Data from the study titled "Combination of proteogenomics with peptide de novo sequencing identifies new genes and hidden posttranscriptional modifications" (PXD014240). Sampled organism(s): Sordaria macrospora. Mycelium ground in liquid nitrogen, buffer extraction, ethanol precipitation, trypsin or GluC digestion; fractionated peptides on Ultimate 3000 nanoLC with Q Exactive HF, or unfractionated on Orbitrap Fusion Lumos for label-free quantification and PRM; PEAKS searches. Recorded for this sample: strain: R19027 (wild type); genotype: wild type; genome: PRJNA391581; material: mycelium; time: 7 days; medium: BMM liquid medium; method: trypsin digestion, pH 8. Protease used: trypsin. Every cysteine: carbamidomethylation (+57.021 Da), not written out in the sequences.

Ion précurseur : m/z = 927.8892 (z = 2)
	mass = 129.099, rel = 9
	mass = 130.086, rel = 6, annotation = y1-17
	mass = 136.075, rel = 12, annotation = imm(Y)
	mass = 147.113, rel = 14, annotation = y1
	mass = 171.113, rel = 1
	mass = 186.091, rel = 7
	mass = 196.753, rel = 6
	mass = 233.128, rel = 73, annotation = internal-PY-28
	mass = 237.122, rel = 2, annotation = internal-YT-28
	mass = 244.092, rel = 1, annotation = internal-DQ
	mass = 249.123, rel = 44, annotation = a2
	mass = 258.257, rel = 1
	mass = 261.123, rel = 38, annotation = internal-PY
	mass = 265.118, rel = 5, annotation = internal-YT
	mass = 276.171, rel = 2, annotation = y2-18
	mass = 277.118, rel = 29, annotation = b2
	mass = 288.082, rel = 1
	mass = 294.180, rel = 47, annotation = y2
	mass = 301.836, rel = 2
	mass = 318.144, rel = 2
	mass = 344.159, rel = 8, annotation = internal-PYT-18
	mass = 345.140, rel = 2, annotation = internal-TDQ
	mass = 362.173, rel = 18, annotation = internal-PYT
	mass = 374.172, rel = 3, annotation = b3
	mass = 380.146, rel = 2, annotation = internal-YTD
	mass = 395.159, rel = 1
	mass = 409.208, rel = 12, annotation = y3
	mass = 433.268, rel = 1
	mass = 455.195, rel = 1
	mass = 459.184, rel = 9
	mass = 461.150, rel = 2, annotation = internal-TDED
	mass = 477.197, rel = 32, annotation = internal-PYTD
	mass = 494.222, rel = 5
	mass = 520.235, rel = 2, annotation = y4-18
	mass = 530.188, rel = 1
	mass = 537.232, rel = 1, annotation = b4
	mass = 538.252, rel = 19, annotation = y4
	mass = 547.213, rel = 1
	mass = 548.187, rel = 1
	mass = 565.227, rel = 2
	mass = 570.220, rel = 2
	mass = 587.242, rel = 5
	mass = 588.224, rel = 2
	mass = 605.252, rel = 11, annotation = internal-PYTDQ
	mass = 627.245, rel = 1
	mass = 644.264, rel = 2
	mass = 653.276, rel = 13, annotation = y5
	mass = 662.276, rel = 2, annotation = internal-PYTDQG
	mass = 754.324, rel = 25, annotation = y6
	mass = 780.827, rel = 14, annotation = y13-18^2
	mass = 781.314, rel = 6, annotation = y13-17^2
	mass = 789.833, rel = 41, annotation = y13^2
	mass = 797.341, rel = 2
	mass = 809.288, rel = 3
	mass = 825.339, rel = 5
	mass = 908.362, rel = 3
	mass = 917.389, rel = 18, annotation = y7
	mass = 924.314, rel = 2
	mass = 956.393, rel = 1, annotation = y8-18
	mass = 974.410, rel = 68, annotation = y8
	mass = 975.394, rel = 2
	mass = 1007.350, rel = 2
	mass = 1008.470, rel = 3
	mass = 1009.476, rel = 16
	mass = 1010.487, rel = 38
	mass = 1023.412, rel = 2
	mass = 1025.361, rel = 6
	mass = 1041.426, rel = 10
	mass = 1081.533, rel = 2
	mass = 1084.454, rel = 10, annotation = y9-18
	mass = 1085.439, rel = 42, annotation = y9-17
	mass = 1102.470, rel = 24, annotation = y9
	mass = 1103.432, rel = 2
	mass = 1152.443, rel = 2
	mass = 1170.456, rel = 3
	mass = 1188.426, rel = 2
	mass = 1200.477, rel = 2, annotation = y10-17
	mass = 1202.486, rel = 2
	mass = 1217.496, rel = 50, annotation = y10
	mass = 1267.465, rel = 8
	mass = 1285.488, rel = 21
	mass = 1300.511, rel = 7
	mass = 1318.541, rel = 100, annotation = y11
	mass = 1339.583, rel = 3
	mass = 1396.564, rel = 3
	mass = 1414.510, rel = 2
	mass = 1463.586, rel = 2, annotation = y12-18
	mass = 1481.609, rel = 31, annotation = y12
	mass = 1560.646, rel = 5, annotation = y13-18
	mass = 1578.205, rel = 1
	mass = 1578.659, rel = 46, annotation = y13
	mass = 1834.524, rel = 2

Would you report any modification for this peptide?
No, none.

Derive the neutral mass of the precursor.
The expression (m/z − 1.00728) × 2 evaluates to 1853.764 Da.

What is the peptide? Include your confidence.
FEPYTDQGYTDEDFK
How sure: 0.99

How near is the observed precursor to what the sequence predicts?
Error in ppm: +0.4 (calculated m/z 927.8889).

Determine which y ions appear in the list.
y1, y2, y3, y4, y5, y6, y7, y8, y9, y10, y11, y12 and y13.

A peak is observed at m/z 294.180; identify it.
The ion y2 gives the peak at m/z 294.180; it corresponds to the last 2 residues (FK), charge 1+.

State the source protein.
Uncharacterized protein (SMACR_10001, A0A8S8ZEX0), residues 105 to 119 (not unique: other genes encoding it, 1).